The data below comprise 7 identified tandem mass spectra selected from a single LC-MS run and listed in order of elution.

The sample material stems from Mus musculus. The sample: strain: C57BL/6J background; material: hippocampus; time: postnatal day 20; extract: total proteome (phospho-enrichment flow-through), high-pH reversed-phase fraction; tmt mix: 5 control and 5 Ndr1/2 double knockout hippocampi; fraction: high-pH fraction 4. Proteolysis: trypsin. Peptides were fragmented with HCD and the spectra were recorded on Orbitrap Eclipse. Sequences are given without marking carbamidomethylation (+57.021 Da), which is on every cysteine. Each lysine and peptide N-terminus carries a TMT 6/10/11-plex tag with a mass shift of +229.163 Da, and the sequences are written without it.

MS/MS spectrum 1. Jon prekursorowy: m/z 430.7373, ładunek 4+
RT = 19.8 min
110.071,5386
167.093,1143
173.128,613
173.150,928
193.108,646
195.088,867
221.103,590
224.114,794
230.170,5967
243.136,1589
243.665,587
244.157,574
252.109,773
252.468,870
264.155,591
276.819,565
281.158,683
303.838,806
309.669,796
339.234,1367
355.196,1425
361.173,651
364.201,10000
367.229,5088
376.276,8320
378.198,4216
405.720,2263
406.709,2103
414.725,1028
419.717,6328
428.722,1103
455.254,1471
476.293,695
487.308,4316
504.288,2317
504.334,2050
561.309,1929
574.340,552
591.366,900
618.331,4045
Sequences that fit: {"HHGGHTVSSSQK": "99%"}
Mods: only the fixed ones; Intensity explained: 70%; Precursor neutral mass: 1718.920 Da; Residues the ladder does not order: V7-S9
Peak labels: immonium H = 110.071, int(HG-CO) = 167.093, int(HG) = 195.088, cleaved tag = 230.170, y2-NH3++ = 244.157, int(HGG) = 252.109, b5+++ = 252.468, b3++ = 281.158, b4++ = 309.669, a1 = 339.234, int(VSSS) = 361.173, b1 = 367.229, y1 = 376.276, b5++ = 378.198, b6-H2O++ = 419.717, b6++ = 428.722, a2 = 476.293, y2-NH3 = 487.308, b2 = 504.288, y2 = 504.334, b3 = 561.309, y3-NH3 = 574.340, y3 = 591.366, b4 = 618.331

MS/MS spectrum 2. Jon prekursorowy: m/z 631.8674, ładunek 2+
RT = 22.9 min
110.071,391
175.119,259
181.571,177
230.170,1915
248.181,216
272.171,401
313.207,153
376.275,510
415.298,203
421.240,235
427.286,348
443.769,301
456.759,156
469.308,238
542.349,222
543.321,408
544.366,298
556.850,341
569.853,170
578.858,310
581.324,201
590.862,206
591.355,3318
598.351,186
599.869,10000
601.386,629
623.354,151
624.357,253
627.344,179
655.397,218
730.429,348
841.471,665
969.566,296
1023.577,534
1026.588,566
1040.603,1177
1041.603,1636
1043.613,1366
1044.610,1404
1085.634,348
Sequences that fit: {"M[Oxidation]REGPAK": "90%"}
Mods: oxidation on M1; Intensity explained: 47%; Precursor neutral mass: 1261.720 Da; Residues the ladder does not order: P5-A6
Peak labels: cleaved tag = 230.170, y1 = 376.275, y6++ = 443.769, b2-CH4SO = 469.308, y3 = 544.366, b3-CH4SO = 598.351, p-CH4SO++ = 599.869, y4 = 601.386, p-NH3++ = 623.354, y5 = 730.429

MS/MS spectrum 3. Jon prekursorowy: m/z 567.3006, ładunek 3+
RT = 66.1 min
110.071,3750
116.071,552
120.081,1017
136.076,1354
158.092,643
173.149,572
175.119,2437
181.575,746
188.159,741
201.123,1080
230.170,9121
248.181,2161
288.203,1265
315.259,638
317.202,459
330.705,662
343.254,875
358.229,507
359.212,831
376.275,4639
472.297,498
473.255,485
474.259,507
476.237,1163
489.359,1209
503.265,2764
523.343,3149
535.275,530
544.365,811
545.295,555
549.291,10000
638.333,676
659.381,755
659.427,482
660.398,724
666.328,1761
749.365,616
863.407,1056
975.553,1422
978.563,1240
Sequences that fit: {"SADYM[Oxidation]NLHFK": "99%"}
Mods: oxidation on M5; Intensity explained: 49%; Precursor neutral mass: 1698.880 Da; Residues the ladder does not order: A2-D3, M5-L7
Peak labels: immonium H = 110.071, immonium F = 120.081, immonium Y = 136.076, cleaved tag = 230.170, b1 = 317.202, y3++ = 330.705, y1 = 376.275, b3 = 503.265, y2 = 523.343, a4 = 638.333, y3 = 660.398, b4 = 666.328, b5-CH4SO = 749.365, b6-CH4SO = 863.407

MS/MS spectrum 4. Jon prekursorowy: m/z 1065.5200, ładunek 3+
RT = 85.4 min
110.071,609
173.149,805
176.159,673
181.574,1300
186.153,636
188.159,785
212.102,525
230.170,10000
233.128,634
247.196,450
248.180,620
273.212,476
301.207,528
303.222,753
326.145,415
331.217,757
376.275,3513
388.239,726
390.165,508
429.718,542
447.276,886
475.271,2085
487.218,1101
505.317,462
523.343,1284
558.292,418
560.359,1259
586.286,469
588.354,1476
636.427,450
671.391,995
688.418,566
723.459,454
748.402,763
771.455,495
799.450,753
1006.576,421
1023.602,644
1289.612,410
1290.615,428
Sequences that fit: {"TGSLM[Oxidation]QPPYEVWRDPNNTDENEK": "90%"}
Mods: oxidation on M5; Intensity explained: 68%; Precursor neutral mass: 3193.538 Da; Residues the ladder does not order: M5-D14, P15-D19, E20-N21
Peak labels: cleaved tag = 230.170, a1 = 303.222, int(PNN) = 326.145, b1 = 331.217, y1 = 376.275, b2 = 388.239, int(PYE) = 390.165, a3 = 447.276, b3 = 475.271, int(PPYE) = 487.218, y2 = 505.317, a4 = 560.359, int(PPYEV) = 586.286, b4 = 588.354, b5-CH4SO = 671.391, y4 = 748.402, b6-CH4SO = 799.450, y9 = 1289.612, y9 13C = 1290.615

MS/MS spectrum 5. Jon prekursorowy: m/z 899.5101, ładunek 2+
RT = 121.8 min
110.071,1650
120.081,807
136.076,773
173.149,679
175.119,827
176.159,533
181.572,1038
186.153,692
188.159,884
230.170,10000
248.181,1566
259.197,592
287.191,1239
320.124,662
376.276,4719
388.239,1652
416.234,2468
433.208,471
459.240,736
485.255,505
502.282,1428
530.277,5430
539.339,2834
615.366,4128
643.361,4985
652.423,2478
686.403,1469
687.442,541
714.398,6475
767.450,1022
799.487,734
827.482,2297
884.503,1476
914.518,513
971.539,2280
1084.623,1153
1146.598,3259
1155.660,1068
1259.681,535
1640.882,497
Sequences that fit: {"GENLAIGFDIYK": "99%"}
Mods: only the fixed ones; Intensity explained: 87%; Precursor neutral mass: 1797.006 Da; Residues the ladder does not order: none
Peak labels: immonium F = 120.081, immonium Y = 136.076, cleaved tag = 230.170, a1 = 259.197, b1 = 287.191, int(GFD) = 320.124, y1 = 376.276, a2 = 388.239, b2 = 416.234, int(IGFD) = 433.208, a3 = 502.282, b3 = 530.277, y2 = 539.339, a4 = 615.366, b4 = 643.361, y3 = 652.423, a5 = 686.403, b5 = 714.398, y4 = 767.450, a6 = 799.487, b6 = 827.482, b7 = 884.503, y5 = 914.518, y6 = 971.539, y7 = 1084.623, b9 = 1146.598, y8 = 1155.660, b10 = 1259.681

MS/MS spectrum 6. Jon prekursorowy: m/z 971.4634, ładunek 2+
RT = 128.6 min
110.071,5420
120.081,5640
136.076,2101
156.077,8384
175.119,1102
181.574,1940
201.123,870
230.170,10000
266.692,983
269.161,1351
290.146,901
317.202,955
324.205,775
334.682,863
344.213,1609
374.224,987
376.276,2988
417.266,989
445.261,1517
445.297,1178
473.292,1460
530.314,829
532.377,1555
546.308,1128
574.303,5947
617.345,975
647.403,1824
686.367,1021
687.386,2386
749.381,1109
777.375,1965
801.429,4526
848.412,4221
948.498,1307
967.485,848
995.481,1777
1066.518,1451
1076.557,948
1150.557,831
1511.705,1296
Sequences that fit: {"SGVGSCAFATVEDYLH": "99%"}
Mods: only the fixed ones; Intensity explained: 59%; Precursor neutral mass: 1940.912 Da; Residues the ladder does not order: T10-Y14
Peak labels: immonium H = 110.071, immonium F = 120.081, immonium Y = 136.076, y1 = 156.077, int(TV) = 201.123, cleaved tag = 230.170, y2 = 269.161, b1 = 317.202, b2 = 374.224, a3 = 445.297, b3 = 473.292, b4 = 530.314, b5 = 617.345, a6 = 749.381, b6 = 777.375, b7 = 848.412, a8 = 967.485, b8 = 995.481, b9 = 1066.518
Apparently also in the isolation window: NTEINFQLGIEFDEVTADDRK (3+, m/z 971.50): y1 = 376.276, b2 = 445.261, y2 = 532.377, b3 = 574.303, y3 = 647.403, b4 = 687.386, b5 = 801.429, b6 = 948.498, b7 = 1076.557

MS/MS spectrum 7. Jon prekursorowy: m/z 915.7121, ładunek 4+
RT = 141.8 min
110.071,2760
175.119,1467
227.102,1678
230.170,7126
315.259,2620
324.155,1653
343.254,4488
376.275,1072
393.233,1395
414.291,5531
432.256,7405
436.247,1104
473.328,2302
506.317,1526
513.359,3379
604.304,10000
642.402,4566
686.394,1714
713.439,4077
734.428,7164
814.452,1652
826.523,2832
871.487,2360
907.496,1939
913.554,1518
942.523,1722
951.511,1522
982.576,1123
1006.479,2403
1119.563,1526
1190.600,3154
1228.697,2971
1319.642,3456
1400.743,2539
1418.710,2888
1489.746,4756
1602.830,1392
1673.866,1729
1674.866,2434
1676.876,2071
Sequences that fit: {"YLLDHAPPEILDAVEENGETCLHQAAALGQR": "90%"}
Mods: only the fixed ones; Intensity explained: 36%; Precursor neutral mass: 3658.819 Da; Residues the ladder does not order: L3-D4, P7-L22, A25-Q30
Peak labels: immonium H = 110.071, y1 = 175.119, cleaved tag = 230.170, int(PPE) = 324.155, b1 = 393.233, b5++ = 436.247, b2 = 506.317, y11-NH3++ = 604.304, y7 = 686.394, b4 = 734.428, y8 = 814.452, b5 = 871.487, b6 = 942.523, y9 = 951.511
Apparently also in the isolation window: LAVEALSSLDGDLSGR (2+, m/z 916.50): b2 = 414.291, y4 = 432.256, b3 = 513.359, b4 = 642.402, b5 = 713.439, b6 = 826.523, b7 = 913.554, y10 = 1006.479, y11 = 1119.563, y12 = 1190.600, b10 = 1228.697, y13 = 1319.642, b12 = 1400.743, y14 = 1418.710, y15 = 1489.746